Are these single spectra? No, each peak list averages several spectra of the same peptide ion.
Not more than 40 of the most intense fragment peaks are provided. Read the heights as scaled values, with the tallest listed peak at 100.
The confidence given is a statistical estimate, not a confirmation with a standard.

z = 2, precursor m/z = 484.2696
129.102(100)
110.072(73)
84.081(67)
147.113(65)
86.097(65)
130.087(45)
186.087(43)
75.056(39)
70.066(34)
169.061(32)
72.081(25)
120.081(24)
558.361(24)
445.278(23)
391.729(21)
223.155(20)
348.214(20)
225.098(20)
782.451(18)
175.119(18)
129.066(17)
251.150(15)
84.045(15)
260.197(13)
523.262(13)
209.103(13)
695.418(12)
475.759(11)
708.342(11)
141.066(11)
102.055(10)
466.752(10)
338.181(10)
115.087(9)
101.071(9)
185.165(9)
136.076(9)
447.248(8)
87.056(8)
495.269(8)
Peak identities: [(147.113, "y1+ +K"), (260.197, "y2+ +L"), (445.278, "y4+ +AN"), (558.361, "y5+ +L"), (695.418, "y6+ +H"), (348.214, "y6++"), (782.451, "y7+ +S"), (391.729, "y7++"), (186.087, "b2+ +GQ"), (523.262, "b5+ +SHL"), (708.342, "b7+ +AN"), (129.102, "y1-H2O+"), (130.087, "y1-NH3+"), (447.248, "y8-NH3++"), (169.061, "b2-NH3+"), (495.269, "a5+"), (475.759, "prec-NH3++"), (223.155, "internal HL-CO"), (225.098, "internal SH"), (251.150, "internal HL"), (338.181, "internal SHL"), (84.045, "imm Q-NH3"), (84.081, "imm K-NH3"), (86.097, "imm L/I"), (87.056, "imm N"), (101.071, "imm Q"), (110.072, "imm H")]
What it could be: {"GQSHLANLK": "99%"}
Chemical formula: C41H70N14O13; Monoisotopic mass: 966.5247 Da; Share of listed intensity explained: 77%; Cleavages seen: 6 of 8; Source protein: ATP-dependent DNA helicase Rep (rep, P09980); Residues: 656-664; Residues the ladder does not order: G1-Q2, A6-N7

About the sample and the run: Sample from Escherichia coli. Fragmentation was done with HCD.